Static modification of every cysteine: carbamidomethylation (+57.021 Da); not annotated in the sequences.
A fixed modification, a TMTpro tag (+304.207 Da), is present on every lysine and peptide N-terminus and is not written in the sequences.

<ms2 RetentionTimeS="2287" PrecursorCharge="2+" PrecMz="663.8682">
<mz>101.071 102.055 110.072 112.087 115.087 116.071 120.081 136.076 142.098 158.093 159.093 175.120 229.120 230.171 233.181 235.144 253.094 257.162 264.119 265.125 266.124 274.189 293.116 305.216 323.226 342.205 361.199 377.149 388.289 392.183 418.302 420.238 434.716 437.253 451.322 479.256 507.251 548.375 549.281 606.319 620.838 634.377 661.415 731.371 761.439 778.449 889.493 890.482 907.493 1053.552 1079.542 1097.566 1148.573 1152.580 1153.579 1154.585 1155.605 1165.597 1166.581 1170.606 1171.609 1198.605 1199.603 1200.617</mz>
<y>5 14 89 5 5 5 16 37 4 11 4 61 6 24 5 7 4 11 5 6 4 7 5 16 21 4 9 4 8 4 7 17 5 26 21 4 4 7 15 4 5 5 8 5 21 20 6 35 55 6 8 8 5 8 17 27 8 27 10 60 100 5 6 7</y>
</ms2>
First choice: DELVEYVR
How sure: high
Calculated mass: 1325.7152 Da
Mass error: +5.0 ppm
Bonds covered: 6 of 7
Organism: Mus musculus
Observed mass: 1325.722 Da
Order taken from the database: L3-V4
Peaks accounted for: 102.055 -> imm. E; 112.087 -> imm. R-NH3; 136.076 -> imm. Y; 158.093 -> y1-NH3; 175.120 -> y1; 257.162 -> y2-NH3; 274.189 -> y2; 305.216 -> whole tag; 342.205 -> int ELV; 392.183 -> int VEY; 437.253 -> y3; 549.281 -> b2; 634.377 -> a3; 761.439 -> b4; 778.449 -> y6; 890.482 -> b5; 907.493 -> y7; 1053.552 -> b6

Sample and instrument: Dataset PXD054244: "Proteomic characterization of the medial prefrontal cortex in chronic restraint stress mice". The analysed material came from Mus musculus. Proteins were digested with trypsin. Spectra from Orbitrap Fusion Lumos.